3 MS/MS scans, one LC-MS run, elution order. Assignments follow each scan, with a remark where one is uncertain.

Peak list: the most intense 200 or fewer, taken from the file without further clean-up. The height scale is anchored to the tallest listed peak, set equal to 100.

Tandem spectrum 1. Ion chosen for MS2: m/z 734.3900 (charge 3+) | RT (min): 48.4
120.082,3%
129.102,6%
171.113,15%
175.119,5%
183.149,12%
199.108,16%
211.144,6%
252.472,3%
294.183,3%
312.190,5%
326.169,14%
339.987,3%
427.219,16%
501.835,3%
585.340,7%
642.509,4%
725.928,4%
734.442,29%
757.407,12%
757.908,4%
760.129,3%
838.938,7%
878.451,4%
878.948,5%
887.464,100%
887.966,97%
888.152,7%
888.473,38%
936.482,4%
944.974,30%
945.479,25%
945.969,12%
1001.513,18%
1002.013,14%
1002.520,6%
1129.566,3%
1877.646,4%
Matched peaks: 175.12 [y1 +R], 585.34 [y9^2+], 757.41 [y12^2+ +SQE], 838.94 [y13^2+ +Y], 887.46 [y14^2+ +P], 944.97 [y15^2+ +D], 1001.51 [y16^2+ +L], 199.11 [b2 +TP], 312.19 [b3 +L], 427.22 [b4 +D], 878.45 [y14-H2O^2+], 294.18 [b3-H2O], 171.11 [a2], 183.15 [int. PL-CO], 211.14 [int. PL], 326.17 [int. PLD], 757.91 [y12^2+ isotope], 878.95 [y14-H2O^2+ isotope], 887.97 [y14^2+ isotope], 888.47 [y14^2+ 2nd isotope], 945.48 [y15^2+ isotope], 1002.01 [y16^2+ isotope], 1002.52 [y16^2+ 2nd isotope]
Assignment: TPLDPYSQEQREQLQVLR with an M+1 precursor
Est. probability: 0.90

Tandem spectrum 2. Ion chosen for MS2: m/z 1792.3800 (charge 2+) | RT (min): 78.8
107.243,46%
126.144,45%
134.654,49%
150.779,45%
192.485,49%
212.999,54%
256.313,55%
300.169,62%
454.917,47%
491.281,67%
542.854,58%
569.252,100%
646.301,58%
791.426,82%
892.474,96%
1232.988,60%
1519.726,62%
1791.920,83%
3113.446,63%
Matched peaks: 491.28 [y5], 791.43 [y8 +SVN], 892.47 [y9 +T], 300.17 [b2 +WL], 1519.73 [y29-NH3^2+]
Assignment: WLVEPQIDDPNSNLEEAINEAEAITSVNSLGSK with an M+1 precursor
Est. probability: 0.45
Close rivals: WLVEPQIDDPNSNLEEAIN(deam)EAEAITSVNSLGSK (prob. 0.05)
Either deamidation, or the instrument picked a heavier isotope.

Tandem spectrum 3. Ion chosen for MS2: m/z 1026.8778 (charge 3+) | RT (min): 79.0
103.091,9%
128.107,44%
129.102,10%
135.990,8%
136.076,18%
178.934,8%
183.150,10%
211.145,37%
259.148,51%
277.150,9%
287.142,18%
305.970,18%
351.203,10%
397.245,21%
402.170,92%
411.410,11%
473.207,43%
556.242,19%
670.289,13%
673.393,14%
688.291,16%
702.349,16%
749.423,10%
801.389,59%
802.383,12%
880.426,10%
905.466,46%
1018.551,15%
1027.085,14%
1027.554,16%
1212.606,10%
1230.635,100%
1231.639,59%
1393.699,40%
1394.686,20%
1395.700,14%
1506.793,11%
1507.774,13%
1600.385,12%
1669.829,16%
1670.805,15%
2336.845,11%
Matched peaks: 351.20 [y3 +FGK], 905.47 [y8], 1018.55 [y9 +I], 1230.64 [y11 +PD], 1393.70 [y12 +Y], 1506.79 [y13 +L], 1669.83 [y14 +Y], 287.14 [b2 +(+26)-IM(ox)], 402.17 [b3 +D], 473.21 [b4 +A], 688.29 [b6 +TN], 801.39 [b7 +I], 129.10 [y1-H2O], 1212.61 [y11-H2O], 556.24 [b5-H2O], 670.29 [b6-H2O], 259.15 [a2], 183.15 [int. PL-CO], 211.15 [int. PL], 397.25 [int. LVSP], 702.35 [int. PKEEAF], 749.42 [int. PLVYLY], 136.08 [Y immonium], 1231.64 [y11 isotope]
Assignment: (+26)-IM(ox)DATNILVSPLVYLYPDIPKEEAFGK
Est. probability: 0.40

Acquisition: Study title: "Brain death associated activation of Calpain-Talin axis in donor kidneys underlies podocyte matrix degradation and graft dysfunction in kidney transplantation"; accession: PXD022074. Sample source (organism): Homo sapiens. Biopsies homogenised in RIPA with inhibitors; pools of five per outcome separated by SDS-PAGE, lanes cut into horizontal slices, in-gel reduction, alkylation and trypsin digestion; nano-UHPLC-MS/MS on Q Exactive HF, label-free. Conditions of this sample: run type: fraction series; material: kidney cortex biopsy, pooled; fraction: gel slice 09. enzyme=trypsin. Instrument of acquisition: Q Exactive HF.